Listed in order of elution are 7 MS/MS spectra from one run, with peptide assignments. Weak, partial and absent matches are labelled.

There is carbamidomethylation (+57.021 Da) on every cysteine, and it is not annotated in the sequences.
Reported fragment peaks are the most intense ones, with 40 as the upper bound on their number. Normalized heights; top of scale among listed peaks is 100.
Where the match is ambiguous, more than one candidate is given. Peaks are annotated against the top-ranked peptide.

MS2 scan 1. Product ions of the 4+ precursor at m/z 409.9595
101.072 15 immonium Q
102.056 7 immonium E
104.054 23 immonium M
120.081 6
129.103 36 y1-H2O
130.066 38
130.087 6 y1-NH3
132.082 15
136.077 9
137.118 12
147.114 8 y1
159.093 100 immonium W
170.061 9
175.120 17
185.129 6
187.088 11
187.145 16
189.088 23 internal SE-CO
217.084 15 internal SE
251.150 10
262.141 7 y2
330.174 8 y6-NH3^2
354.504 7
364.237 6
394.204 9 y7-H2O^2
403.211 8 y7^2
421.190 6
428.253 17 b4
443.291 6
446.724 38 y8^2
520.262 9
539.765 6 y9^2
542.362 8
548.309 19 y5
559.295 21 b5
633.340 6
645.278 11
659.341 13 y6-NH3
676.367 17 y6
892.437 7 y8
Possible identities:
1. KLGEMWSEQSAKDK, 99%
Calculated mass: 1635.7927 Da
Cleavages seen: 8 of 13

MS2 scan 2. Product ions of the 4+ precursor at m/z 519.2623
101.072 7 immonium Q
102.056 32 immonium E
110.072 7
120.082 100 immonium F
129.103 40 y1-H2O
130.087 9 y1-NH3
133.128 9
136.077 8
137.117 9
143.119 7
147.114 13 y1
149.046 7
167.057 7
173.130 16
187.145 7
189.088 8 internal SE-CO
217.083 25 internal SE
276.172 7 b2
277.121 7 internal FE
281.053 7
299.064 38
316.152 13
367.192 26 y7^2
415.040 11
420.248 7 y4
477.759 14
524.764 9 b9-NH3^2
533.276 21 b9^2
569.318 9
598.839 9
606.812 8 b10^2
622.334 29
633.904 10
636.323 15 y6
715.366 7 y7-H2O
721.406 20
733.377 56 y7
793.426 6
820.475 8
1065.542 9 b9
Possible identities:
1. FKEKFEAGQFEPSETTAK, 90%
Calculated mass: 2073.0055 Da
Cleavages seen: 7 of 17

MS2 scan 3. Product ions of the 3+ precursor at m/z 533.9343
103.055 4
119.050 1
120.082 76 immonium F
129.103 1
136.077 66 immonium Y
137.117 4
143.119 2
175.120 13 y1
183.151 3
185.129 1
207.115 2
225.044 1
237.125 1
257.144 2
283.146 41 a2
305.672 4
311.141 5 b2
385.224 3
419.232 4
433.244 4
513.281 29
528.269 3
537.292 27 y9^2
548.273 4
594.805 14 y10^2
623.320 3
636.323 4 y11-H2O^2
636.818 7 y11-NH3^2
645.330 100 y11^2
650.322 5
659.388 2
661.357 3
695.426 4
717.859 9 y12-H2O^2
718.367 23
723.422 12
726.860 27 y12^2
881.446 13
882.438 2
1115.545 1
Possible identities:
1. FYTDSNGREILER, 90%
Calculated mass: 1598.7689 Da
Cleavages seen: 5 of 12

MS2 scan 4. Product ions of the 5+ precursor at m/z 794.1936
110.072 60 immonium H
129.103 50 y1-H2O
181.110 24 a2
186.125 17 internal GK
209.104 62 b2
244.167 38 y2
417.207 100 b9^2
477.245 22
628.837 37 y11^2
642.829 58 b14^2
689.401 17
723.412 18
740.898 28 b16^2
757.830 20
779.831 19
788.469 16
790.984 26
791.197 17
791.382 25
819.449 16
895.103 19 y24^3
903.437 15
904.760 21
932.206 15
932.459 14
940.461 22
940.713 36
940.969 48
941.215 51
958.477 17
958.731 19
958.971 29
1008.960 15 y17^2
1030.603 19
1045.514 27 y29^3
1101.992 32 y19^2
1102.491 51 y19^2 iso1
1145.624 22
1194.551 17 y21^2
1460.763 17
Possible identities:
1. HAGAPARGDPTGPVPVVGKGEEEEEEDGMRLCLPANPK, 60%

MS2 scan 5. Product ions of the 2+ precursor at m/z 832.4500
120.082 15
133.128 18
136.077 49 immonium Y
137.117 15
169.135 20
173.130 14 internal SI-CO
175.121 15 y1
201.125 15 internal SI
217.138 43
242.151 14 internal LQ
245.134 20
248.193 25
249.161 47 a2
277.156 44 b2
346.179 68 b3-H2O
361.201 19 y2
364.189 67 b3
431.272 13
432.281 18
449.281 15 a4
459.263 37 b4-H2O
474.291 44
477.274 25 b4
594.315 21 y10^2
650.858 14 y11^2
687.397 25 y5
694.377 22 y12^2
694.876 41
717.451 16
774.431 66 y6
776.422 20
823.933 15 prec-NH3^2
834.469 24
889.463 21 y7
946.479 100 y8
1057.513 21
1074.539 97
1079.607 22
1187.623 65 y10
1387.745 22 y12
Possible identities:
1. LYSILQGDSPTKWR, 99%
Calculated mass: 1662.8730 Da
Cleavages seen: 9 of 13

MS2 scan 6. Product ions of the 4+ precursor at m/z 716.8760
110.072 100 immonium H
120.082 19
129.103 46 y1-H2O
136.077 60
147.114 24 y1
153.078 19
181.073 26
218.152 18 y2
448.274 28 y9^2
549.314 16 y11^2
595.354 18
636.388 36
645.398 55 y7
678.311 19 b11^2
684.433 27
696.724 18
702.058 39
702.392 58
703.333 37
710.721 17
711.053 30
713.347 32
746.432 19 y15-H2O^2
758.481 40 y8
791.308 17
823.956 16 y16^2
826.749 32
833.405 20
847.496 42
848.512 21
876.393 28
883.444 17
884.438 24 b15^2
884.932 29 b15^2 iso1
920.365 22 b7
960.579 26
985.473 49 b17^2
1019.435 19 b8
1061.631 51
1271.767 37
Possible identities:
1. MREVCDEVKAHLLADMAHISGLVAAK, 90%
Calculated mass: 2863.4507 Da
Cleavages seen: 10 of 25

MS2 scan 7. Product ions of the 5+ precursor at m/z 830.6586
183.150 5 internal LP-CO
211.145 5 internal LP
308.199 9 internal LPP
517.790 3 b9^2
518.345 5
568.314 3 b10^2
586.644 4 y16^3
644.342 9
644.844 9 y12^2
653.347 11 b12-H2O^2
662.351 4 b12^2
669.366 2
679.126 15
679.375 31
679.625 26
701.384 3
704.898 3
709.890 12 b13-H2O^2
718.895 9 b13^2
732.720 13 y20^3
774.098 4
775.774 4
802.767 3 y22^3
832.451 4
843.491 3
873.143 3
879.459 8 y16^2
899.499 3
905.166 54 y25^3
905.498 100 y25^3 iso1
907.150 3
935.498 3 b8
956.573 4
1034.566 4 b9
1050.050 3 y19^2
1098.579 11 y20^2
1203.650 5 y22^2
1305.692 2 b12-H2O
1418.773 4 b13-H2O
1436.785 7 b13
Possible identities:
1. EKEQHVALVTSTLPPLPLPPMLPEDKEADSLRGNISVK, 90%
Calculated mass: 4148.2191 Da
Cleavages seen: 10 of 37

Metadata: Sample source (organism): Homo sapiens. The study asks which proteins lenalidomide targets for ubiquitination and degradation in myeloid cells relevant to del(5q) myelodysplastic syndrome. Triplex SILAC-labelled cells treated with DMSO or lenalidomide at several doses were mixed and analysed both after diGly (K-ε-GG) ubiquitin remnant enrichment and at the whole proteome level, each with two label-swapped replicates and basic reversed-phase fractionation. Experimental condition: extract: whole proteome; method: triplex SILAC (light/medium/heavy), basic reversed-phase fractionation, Q Exactive; silac mix: light DMSO, medium lenalidomide 1 uM, heavy lenalidomide 10 uM; fraction: 23. Enzymatic digestion was performed using trypsin. Method used for fragmentation: HCD.